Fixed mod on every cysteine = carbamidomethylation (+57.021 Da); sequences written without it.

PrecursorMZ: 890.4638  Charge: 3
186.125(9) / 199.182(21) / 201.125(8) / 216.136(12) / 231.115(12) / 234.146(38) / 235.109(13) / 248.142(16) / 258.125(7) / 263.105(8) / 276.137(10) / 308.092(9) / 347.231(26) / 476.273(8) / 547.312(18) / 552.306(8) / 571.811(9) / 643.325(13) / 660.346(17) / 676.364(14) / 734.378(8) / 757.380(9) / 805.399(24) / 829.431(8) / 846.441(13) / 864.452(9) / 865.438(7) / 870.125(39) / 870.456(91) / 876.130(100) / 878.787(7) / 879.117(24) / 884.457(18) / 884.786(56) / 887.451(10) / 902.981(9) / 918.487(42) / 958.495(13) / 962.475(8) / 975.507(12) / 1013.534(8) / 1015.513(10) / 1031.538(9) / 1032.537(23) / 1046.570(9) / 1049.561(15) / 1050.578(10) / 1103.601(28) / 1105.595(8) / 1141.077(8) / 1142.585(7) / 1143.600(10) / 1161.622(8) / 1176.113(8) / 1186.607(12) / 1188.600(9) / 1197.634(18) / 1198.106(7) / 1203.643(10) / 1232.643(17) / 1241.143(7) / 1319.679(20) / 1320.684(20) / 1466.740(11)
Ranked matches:
1) QFVERPFAGK[Carbamyl]FSEGKLEEAELSK [probable]
Modified residues: carbamylation on K10
Mass error: +7.4 ppm
Bond coverage: 16 of 22
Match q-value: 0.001
Neutral mass: 2668.370 Da
Fragment matches: 884.786: parent-NH3(3+) | 918.487: y8 | 234.146: y2 | 1103.601: y10 | 347.231: y3 | 805.399: y7 | 1032.537: b9 | 1319.679: y12 | 1320.684: y12 isotope | 547.312: y5 | 884.457: parent-H2O(3+) | 1197.634: y21(2+) | 660.346: b5 | 1232.643: y11 | 248.142: a2 | 676.364: y6 | 235.109: int. FS | 643.325: b5-NH3 | 958.495: b8-NH3 | 975.507: b8 | 1186.607: b10-NH3 | 216.136: y2-H2O | 1466.740: y13 | 1015.513: b9-NH3 | 276.137: b2 | 887.451: b7-NH3 | 1203.643: b10 | 186.125: int. GK | 1046.570: y9 | 201.125: int. LS | 476.273: y4 | 552.306: y10(2+) | 258.125: b2-H2O

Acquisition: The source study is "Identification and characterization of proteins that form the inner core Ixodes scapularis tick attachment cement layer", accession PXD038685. Species in the dataset: Ixodes scapularis and Oryctolagus cuniculus. Experimental condition: extract: urea protein extract, trypsin digest. The digest was prepared with trypsin. Instrument of acquisition: Q Exactive HF.